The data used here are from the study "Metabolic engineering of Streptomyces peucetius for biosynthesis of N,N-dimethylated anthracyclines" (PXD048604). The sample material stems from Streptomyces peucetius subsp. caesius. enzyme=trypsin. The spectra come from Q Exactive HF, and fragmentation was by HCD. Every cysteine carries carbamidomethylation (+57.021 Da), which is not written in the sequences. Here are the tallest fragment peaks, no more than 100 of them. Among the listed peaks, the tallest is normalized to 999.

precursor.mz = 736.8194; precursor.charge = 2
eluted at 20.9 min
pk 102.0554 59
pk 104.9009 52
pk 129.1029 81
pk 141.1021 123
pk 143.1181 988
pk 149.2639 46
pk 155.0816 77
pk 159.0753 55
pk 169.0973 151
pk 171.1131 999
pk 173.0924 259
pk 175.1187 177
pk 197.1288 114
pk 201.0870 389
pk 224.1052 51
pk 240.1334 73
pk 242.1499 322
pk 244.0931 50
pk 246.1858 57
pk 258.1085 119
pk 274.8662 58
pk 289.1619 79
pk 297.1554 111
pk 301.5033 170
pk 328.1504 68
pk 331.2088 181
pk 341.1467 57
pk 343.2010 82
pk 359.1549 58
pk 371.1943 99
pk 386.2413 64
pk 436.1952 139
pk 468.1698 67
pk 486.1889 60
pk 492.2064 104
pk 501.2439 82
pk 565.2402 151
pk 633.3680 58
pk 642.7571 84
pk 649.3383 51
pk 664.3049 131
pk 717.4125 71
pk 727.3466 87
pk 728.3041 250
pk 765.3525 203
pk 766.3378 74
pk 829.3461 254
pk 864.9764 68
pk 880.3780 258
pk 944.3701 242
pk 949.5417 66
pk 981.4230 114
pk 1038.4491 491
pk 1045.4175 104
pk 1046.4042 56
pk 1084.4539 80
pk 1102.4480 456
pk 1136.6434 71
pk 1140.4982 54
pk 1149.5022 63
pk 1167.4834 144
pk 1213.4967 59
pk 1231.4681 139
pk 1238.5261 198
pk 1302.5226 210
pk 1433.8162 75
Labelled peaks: [(175.1187, "y1+ +R"), (289.1619, "y2+ +N"), (436.1952, "y3+ +M(ox)"), (565.2402, "y4+ +E"), (728.3041, "y5+ +Y"), (829.3461, "y6+ +T"), (944.3701, "y7+ +D"), (1045.4175, "y8+ +T"), (1102.4480, "y9+ +G"), (1302.5226, "y11+ +AE"), (171.1131, "b2+ +AV"), (242.1499, "b3+ +A"), (371.1943, "b4+ +E"), (501.2439, "y4-CH4SO+"), (664.3049, "y5-CH4SO+"), (765.3525, "y6-CH4SO+"), (880.3780, "y7-CH4SO+"), (981.4230, "y8-CH4SO+"), (1038.4491, "y9-CH4SO+"), (1167.4834, "y10-CH4SO+"), (1213.4967, "y10-H2O+"), (1238.5261, "y11-CH4SO+"), (642.7571, "y11-H2O++"), (143.1181, "a2+"), (159.0753, "GT internal"), (173.0924, "AE-CO internal"), (201.0870, "AE internal"), (258.1085, "AEG internal"), (359.1549, "AEGT internal"), (102.0554, "E immonium")]
Potential peptides:
- AVAEGTDTYEM(ox)NR 99%
Elemental formula: C59H93N17O25S
Calculated monoisotopic mass: 1471.6249 Da
Explained intensity: 71%
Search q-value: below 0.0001
Organism: Streptomyces peucetius
Precursor neutral mass: 1471.624 Da
Stretches of unproven order: A1-V2